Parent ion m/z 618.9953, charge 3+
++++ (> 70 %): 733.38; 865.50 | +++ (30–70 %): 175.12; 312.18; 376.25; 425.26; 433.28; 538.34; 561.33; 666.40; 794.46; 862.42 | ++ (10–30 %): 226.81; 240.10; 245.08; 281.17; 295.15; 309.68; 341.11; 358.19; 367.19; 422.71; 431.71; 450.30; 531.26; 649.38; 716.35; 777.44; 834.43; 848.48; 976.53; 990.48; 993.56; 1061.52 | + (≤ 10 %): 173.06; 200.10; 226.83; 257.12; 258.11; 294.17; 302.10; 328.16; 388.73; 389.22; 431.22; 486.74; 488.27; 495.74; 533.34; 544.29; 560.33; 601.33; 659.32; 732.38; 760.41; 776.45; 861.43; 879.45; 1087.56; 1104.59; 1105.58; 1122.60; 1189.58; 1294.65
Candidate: (+304.21)-AGQGDEQAQQLIHR
Confidence: 0.99
Modified residues: a TMTpro tag on the N-terminus; Theoretical neutral mass: 1853.9669 Da; Error: -1.5 ppm; Bonds covered: 12 of 13; Precursor neutral mass: 1853.964 Da
Peak assignments:
y1: 175.12
y2: 312.18
y3: 425.26
y4: 538.34
y5: 666.40
y6: 794.46
y7: 865.50
y8: 993.56
y9: 1122.60
y11: 1294.65
b1: 376.25
b2: 433.28
b3: 561.33
b5: 733.38
b6: 862.42
b7: 990.48
b8: 1061.52
b9: 1189.58
y2-H2O: 294.17
y2-NH3: 295.15
y5-NH3: 649.38
y6-NH3: 777.44
y6-NH3^2: 389.22
y7-NH3: 848.48
y8-NH3: 976.53
y9-H2O: 1104.59
y9-NH3: 1105.58
b4-NH3: 601.33
b5-NH3: 716.35
a3: 533.34
a6: 834.43
internal GD: 173.06
internal QA: 200.10
internal EQ-H2O: 240.10
internal DE: 245.08
internal QQ: 257.12
internal EQ: 258.11
internal GDE: 302.10
internal QAQ: 328.16

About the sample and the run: Protein digestion was performed with trypsin. Spectra from Orbitrap Fusion Lumos.